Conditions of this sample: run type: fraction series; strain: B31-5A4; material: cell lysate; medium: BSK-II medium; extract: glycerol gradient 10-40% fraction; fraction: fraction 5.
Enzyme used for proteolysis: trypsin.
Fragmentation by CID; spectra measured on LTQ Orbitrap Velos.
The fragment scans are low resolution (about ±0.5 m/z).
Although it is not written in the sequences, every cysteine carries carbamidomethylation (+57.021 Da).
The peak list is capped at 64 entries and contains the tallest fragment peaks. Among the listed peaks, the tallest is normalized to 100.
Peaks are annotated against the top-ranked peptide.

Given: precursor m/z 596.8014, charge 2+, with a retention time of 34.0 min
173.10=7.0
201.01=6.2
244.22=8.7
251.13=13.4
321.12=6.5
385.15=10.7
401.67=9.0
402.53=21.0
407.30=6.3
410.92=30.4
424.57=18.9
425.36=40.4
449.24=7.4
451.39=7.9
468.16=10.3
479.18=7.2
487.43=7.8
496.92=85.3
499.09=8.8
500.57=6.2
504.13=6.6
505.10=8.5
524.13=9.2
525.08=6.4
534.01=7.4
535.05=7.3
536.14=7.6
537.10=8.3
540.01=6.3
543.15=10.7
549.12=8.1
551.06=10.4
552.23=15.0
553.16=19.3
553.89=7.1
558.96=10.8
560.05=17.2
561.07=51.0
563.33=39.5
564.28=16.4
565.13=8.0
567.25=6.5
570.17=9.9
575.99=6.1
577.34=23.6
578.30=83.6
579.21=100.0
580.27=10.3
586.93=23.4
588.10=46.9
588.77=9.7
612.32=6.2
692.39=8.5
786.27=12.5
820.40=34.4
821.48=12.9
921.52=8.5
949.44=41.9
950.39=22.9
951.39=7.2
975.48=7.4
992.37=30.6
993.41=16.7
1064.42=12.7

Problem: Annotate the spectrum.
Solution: 244.22 y2 | 407.30 y3 | 563.33 y4 | 692.39 y5 | 820.40 y6 | 410.92 y6²⁺ | 468.16 y7²⁺ | 992.37 y8 | 496.92 y8²⁺ | 201.01 b2 | 786.27 b7 | 949.44 b8 | 975.48 y8-NH3 | 612.32 b6-H2O | 173.10 a2 | 588.10 p-H2O²⁺ | 564.28 y4 iso1 | 821.48 y6 iso1 | 950.39 b8 iso1 | 993.41 y8 iso1

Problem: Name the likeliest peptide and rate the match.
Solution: SLGDQERYPK (confidence 99%)

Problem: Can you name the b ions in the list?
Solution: b2, b7 and b8.